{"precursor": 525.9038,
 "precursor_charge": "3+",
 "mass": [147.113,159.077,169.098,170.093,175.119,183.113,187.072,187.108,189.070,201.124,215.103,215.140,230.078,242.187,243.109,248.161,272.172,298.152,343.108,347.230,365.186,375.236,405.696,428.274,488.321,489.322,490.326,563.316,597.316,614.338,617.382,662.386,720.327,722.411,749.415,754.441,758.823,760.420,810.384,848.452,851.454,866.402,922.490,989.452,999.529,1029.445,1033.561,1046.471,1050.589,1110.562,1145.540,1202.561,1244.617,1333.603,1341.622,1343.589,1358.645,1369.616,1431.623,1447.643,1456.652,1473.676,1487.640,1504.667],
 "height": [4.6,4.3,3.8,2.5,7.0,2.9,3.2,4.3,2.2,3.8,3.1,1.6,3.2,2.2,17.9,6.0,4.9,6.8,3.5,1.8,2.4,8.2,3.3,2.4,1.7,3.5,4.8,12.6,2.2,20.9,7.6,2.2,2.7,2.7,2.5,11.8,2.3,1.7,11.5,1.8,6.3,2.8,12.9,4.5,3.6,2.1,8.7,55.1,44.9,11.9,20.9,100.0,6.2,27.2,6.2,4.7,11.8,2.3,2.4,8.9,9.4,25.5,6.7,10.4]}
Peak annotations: y1 +R 175.12 | y2 +P 272.17 | y3 +R 428.27 | y5 +GE 614.34 | y6++ +D 365.19 | y8 +ME 989.45 | y9 +G 1046.47 | y10 +V 1145.54 | y11 +G 1202.56 | y12 +M 1333.60 | y13 +N 1447.64 | y14 +G 1504.67 | b3 +AGN 243.11 | y5-NH3 597.32 | y9-NH3 1029.45 | y14-NH3 1487.64 | internal-GE-CO 159.08 | internal-GE 187.07 | internal-MG 189.07
Putative peptide: AGNMGVGMEDGERPR
Match probability: 99%
Modified residues: none | Molecular formula: C61H102N22O23S2 | Theoretical neutral mass: 1574.6930 Da | Precursor mass error: -2.1 ppm | Source protein: Protein PRRC2A (Prrc2a, Q7TSC1) | Species: Mus musculus | Observed mass: 1574.690 Da

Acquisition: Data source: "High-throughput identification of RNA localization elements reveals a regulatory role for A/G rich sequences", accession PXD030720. The biological source of the sample is Mus musculus. Sample conditions: material: RNA pull-down eluate from differentiated neuronal cell lysate; extract: desthiobiotinylated RNA affinity purification. The enzyme used for digestion was trypsin. Spectrometer: Q Exactive HF. Charge deconvolution was applied to those fragments whose charge was readable.